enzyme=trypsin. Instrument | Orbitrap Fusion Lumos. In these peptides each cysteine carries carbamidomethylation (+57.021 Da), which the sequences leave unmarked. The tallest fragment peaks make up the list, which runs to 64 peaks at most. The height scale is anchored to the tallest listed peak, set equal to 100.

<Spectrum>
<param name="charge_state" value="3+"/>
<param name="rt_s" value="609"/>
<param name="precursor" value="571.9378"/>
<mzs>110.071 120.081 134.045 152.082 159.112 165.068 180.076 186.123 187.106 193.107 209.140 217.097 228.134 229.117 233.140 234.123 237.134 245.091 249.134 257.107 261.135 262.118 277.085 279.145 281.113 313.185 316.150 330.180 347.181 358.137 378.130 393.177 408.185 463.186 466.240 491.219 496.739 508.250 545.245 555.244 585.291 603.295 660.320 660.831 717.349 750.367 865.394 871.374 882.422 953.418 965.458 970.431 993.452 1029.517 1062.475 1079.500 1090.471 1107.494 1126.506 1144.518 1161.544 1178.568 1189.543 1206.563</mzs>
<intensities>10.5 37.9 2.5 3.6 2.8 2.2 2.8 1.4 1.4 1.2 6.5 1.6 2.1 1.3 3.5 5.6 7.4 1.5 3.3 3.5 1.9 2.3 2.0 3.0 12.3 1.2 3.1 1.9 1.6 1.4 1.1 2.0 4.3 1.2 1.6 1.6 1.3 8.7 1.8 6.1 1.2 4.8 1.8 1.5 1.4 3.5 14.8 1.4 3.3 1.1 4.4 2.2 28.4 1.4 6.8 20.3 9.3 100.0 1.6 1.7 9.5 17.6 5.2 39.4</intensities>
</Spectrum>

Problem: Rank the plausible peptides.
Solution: HVQTHFDQNVLNFD
Posterior probability: 0.99

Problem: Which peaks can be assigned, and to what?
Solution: 134.045 (y(1) +D), 281.113 (y(2) +F), 237.134 (b(2) +HV), 466.240 (b(4) +QT), 603.295 (b(5) +H), 750.367 (b(6) +F), 865.394 (b(7) +D), 993.452 (b(8) +Q), 1107.494 (b(9) +N), 1206.563 (b(10) +V), 717.349 (b(12)++ +LN), 378.130 (y(3)-NH3), 347.181 (b(3)-H2O), 585.291 (b(5)-H2O), 1090.471 (b(9)-NH3), 545.245 (b(9)-H2O++), 1189.543 (b(10)-NH3), 209.140 (a(2)), 965.458 (a(8)), 1079.500 (a(9)), 1178.568 (a(10)), 228.134 (internal-VQ), 234.123 (internal-NF-CO), 262.118 (internal-NF), 358.137 (internal-DQN), 110.071 (H immonium), 120.081 (F immonium)

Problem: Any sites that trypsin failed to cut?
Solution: None.

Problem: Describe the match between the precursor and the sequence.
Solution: With a calculated m/z of 571.9375, the error comes to +0.5 ppm.

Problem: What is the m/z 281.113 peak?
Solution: m/z 281.113 is identified as y(2), representing the last 2 residues (FD), charge 1+.

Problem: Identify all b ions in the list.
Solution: b2, b4, b5, b6, b7, b8, b9, b10 and b12.